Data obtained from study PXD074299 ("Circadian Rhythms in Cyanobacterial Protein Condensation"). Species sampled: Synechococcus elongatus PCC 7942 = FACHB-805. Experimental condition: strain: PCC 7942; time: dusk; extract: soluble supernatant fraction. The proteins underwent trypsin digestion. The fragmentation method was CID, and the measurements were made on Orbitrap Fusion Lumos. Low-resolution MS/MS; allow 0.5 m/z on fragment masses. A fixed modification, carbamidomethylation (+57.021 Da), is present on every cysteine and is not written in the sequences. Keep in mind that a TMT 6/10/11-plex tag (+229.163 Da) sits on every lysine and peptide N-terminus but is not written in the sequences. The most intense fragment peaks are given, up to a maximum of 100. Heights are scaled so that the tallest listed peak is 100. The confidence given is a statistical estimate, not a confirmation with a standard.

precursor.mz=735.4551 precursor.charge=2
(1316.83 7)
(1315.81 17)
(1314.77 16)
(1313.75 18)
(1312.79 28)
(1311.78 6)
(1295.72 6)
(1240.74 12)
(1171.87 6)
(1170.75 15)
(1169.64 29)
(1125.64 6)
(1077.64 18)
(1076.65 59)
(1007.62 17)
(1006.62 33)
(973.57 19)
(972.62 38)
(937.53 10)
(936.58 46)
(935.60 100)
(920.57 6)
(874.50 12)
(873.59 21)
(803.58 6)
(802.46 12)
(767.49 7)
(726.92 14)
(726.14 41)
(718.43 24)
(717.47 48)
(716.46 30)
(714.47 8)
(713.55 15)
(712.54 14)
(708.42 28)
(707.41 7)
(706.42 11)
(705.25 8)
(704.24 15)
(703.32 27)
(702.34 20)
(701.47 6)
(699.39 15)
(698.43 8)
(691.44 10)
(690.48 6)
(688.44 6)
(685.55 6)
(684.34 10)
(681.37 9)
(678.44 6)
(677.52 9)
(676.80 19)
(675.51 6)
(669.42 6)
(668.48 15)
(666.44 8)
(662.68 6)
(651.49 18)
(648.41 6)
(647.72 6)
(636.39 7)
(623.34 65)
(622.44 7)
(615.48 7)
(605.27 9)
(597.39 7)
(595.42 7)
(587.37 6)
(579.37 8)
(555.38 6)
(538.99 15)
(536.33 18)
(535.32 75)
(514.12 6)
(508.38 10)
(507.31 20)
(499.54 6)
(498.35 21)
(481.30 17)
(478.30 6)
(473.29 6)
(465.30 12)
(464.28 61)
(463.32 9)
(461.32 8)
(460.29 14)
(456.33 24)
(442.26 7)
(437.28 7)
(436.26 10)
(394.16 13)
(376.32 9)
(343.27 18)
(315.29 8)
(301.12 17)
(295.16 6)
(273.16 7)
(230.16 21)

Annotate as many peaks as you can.
a1 (273.16), b1 (301.12), a2 (436.26), b2 (464.28), b2 isotope (465.30), y4-NH3 (481.30), y4 (498.35), y4 isotope (499.54), a3 (507.31), b3 (535.32), b3 isotope (536.33), y5-H2O (579.37), y5 (597.39), y6 (668.48), y6 isotope (669.42), a5 (675.51), b5 (703.32), b5 isotope (704.24), p-H2O++ (726.14), y7 (767.49), b6 (802.46), b6 isotope (803.58), b7 (873.59), b7 isotope (874.50), y9 (935.60), y9 isotope (936.58), b8 (972.62), b8 isotope (973.57), y10 (1006.62), y10 isotope (1007.62), y11 (1169.64), y11 isotope (1170.75), b11 (1295.72)

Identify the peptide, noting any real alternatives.
AYAPAVAVPLLR
Est. probability: 99%
Competing matches: none

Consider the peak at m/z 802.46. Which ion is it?
The peak at m/z 802.46 is assigned to b6, which represents the first 6 residues (AYAPAV), charge 1+.

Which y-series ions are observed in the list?
y4, y5, y6, y7, y9, y10 and y11.